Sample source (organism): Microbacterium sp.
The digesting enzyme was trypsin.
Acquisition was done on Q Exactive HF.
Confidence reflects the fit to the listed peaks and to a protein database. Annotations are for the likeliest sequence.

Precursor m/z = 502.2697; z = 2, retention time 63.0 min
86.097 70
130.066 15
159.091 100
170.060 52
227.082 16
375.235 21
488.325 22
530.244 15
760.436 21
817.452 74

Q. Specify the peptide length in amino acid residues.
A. Its length is 9 residues.

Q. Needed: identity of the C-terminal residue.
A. Arginine, symbol R.

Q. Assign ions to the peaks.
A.
  86.097 imm(L/I)
  159.091 imm(W)
  375.235 y3
  488.325 y4
  760.436 y7
  817.452 y8

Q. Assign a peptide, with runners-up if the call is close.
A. {"WGSGQLLSR": "99%"}

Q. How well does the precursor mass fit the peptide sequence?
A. Error +0.2 ppm vs. calculated m/z 502.2696.